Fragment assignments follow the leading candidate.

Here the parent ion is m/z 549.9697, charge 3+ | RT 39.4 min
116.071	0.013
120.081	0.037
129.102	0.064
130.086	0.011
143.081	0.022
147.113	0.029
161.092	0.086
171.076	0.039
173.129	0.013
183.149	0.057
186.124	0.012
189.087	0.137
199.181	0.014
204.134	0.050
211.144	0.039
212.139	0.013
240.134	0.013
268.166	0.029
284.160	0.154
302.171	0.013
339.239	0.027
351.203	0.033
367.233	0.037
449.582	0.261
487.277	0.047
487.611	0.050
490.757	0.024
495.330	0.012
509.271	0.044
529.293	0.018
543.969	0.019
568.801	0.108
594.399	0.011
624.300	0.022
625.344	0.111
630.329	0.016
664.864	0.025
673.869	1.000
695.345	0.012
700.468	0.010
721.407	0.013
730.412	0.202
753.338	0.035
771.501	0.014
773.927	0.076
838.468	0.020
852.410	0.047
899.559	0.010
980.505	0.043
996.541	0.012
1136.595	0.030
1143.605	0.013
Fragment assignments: 147.113: y1 +K | 204.134: y2 +G | 351.203: y3 +F | 509.271: y5 +SA | 624.300: y6 +D | 753.338: y7 +E | 852.410: y8 +V | 980.505: y9 +K | 490.757: y9^2 | 1136.595: y11 +GV | 568.801: y11^2 | 625.344: y12^2 +L | 673.869: y13^2 +P | 449.582: y13^3 | 730.412: y14^2 +L | 487.277: y14^3 | 773.927: y15^2 +S | 189.087: b2 +TS | 302.171: b3 +L | 129.102: y1-H2O | 130.086: y1-NH3 | 186.124: y2-H2O | 664.864: y13-H2O^2 | 721.407: y14-H2O^2 | 171.076: b2-H2O | 284.160: b3-H2O | 161.092: a2 | 543.969: parent-H2O^3 | 183.149: int LP-CO | 211.144: int LP | 268.166: int PLG | 367.233: int PLGV | 495.330: int PLGVK | 594.399: int PLGVKV | 120.081: imm(F) | 487.611: y14^3 M+1
Candidate: TSLPLGVKVEDSAFGK
Certainty: almost certain
Modifications: none; Elemental formula: C74H122N18O24; Precursor mass error: -0.4 ppm; Matched intensity: 93%; Bonds covered: 13 of 15; Observed mass: 1646.887 Da

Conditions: The sample: run type: standard. The fragmentation method was HCD. Source: synthetic peptides.